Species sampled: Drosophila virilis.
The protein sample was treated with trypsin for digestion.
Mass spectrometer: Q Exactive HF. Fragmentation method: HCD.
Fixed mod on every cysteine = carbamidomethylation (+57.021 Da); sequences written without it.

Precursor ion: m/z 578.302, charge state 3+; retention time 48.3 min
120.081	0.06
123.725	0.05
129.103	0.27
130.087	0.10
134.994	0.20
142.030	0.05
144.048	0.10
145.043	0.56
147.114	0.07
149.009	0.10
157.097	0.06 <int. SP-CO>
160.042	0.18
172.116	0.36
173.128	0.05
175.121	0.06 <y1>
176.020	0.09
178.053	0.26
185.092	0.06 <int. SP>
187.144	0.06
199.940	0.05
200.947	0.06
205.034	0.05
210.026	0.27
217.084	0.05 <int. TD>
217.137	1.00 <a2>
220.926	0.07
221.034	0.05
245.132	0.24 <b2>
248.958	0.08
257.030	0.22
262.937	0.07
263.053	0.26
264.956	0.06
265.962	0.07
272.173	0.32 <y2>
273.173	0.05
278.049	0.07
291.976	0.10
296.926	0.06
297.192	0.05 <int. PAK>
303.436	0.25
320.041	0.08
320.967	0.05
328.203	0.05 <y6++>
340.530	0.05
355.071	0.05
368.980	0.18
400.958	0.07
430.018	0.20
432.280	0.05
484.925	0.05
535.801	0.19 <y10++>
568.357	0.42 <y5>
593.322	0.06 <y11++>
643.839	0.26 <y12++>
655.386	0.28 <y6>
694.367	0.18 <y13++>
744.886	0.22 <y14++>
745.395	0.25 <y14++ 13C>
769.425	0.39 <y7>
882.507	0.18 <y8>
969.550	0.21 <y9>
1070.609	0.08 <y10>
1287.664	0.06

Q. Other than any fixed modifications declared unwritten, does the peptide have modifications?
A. Nope.

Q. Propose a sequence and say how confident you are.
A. MLTTTDTSLNSPAKPR
Confidence: high

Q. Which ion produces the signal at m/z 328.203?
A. The ion observed at m/z 328.203 is y6++. It represents the last 6 residues (SPAKPR), charge 2+.

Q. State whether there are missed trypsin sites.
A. Zero missed sites.

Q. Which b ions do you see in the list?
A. b2.